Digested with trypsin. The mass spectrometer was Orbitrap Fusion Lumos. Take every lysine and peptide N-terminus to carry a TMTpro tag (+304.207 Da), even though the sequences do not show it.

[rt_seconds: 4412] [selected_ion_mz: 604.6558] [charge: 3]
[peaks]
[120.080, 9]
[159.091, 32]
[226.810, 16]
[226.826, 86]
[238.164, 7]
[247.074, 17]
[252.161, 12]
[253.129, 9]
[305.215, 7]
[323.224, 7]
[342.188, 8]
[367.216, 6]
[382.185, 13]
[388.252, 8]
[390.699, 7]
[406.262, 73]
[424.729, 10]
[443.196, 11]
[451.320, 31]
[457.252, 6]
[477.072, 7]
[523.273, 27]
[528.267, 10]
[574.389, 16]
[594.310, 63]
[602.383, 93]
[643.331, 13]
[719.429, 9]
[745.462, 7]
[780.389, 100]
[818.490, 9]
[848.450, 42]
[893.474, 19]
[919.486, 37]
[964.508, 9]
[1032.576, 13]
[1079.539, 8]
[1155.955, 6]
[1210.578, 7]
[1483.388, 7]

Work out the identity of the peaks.
  253.129 y2 +PH
  523.273 y4 +NR
  594.310 y5 +A
  780.389 y6 +W
  390.699 y6++
  893.474 y7 +L
  964.508 y8 +A
  1079.539 y9 +D
  1210.578 y10 +M
  406.262 b1 +T
  602.383 b3 +PV
  848.450 b5 +MD
  919.486 b6 +A
  1032.576 b7 +L
  382.185 y6-NH3++
  574.389 a3
  247.074 internal MD
  342.188 internal ANR
  443.196 internal PVMD
  528.267 internal WANR
  159.091 immonium W
  305.215 cleaved tag

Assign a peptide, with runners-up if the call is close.
TPVMDALWANRPH 99%

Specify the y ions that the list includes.
y2, y4, y5, y6, y7, y8, y9 and y10.

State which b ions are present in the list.
b1, b3, b5, b6 and b7.